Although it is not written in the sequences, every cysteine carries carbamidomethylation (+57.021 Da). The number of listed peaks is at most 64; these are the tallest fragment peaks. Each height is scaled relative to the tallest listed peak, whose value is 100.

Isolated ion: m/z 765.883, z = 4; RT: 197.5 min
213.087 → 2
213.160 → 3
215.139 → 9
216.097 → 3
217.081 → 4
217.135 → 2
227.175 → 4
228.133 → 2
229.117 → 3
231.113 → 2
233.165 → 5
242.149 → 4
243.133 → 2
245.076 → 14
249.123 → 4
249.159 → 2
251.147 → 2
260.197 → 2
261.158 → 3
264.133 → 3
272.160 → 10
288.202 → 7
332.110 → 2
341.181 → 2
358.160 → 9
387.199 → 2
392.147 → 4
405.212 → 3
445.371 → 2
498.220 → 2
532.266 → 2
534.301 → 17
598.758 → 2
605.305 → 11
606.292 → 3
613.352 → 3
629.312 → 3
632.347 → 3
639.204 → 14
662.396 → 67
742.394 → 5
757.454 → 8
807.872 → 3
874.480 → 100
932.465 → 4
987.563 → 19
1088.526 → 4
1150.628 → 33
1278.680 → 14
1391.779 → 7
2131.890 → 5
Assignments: y(4) = 534.301, y(5) = 662.396, y(7) = 874.480, y(8) = 987.563, y(9) = 1150.628, y(10) = 1278.680, y(11) = 1391.779, b(3) = 272.160, b(6) = 629.312, b(7) = 742.394, int PD = 213.087, int VL = 213.160, int EL-CO = 215.139, int TN = 216.097, int DE-CO = 217.081, int LD = 229.117, int FT-H2O = 231.113, int LF-CO = 233.165, int LQ = 242.149, int EL = 243.133, int DE = 245.076, int FT = 249.123, int LF = 261.158, int SDE = 332.110, int PDK = 341.181, int LDE = 358.160, int DEF = 392.147, int LQY = 405.212
Suggested sequence: TAVLDELFTNSSDEFLQYLPDKPVYR (confidence 90%)
Mods: none
Formula: C140H210N32O45
Intensity explained: 80%
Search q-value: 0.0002
Protein match: Putative gelsolin (A0A3Q0KUI2)
Protein's organism: Schistosoma mansoni
Measured neutral mass: 3059.503 Da
Residues whose order the peaks leave open: T1-V3, L4-E6, F8-F15, P20-D21, P23-R26

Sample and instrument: Sample origin: Schistosoma mansoni. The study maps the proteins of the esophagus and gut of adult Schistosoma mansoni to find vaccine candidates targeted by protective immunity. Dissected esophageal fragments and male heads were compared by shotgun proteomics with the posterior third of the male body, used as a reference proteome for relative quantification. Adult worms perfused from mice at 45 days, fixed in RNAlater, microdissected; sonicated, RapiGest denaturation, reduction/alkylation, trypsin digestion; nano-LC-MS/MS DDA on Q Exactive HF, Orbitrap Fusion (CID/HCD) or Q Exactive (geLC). Sample conditions: material: male posterior third (back end); time: adult, 45 days after mouse infection; sex: male. Protein cleavage by trypsin.